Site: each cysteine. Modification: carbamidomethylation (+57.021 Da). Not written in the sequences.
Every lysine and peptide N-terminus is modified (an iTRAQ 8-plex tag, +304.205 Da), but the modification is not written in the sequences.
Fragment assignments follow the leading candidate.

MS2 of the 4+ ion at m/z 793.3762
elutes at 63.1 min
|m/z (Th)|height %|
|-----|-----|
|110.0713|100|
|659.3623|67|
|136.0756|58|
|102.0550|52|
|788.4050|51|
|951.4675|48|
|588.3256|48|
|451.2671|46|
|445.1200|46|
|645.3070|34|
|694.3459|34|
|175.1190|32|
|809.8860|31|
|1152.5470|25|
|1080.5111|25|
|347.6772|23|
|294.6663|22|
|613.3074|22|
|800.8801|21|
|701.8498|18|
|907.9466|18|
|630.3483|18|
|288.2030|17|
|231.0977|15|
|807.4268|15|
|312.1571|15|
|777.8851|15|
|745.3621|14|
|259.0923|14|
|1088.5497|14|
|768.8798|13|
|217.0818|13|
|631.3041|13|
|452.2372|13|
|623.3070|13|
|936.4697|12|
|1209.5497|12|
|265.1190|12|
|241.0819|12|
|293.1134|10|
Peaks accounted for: 110.0713 [immonium H] | 659.3623 [y(5)] | 136.0756 [immonium Y] | 102.0550 [immonium E] | 788.4050 [y(6)] | 951.4675 [y(7)] | 588.3256 [y(4)] | 451.2671 [y(3)] | 645.3070 [b(9)++] | 694.3459 [b(4)] | 175.1190 [y(1)] | 809.8860 [b(12)++] | 1152.5470 [b(8)] | 1080.5111 [y(8)] | 294.6663 [y(4)++] | 800.8801 [b(12)-H2O++] | 701.8498 [b(10)++] | 907.9466 [b(14)-H2O++] | 630.3483 [b(4)-CH4SO] | 288.2030 [y(2)] | 231.0977 [internal TE] | 807.4268 [b(5)] | 745.3621 [b(11)++] | 259.0923 [internal EE] | 1088.5497 [b(8)-CH4SO] | 217.0818 [internal ES] | 623.3070 [b(3)] | 936.4697 [b(6)] | 1209.5497 [y(9)] | 265.1190 [internal EY-CO] | 241.0819 [internal EE-H2O] | 293.1134 [internal EY]
ID: M[Oxidation]GNAIESEHLSELTEEEYEAHYIR (almost certain)
Modified residues: oxidation on M1
Calculated monoisotopic mass: 3169.4817 Da
Mass error: -1.9 ppm
Intensity explained: 85%
Source protein: Sodium/hydrogen exchanger 8 (Slc9a8, Q4L208)
Location: 491-514

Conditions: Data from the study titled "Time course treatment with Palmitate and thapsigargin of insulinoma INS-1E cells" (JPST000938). The sample analysed here came from Rattus rattus. The sample: material: INS-1E insulinoma cells; strain: INS-1E. The proteins underwent trypsin digestion. Instrument and fragmentation method: LTQ Orbitrap Velos, HCD.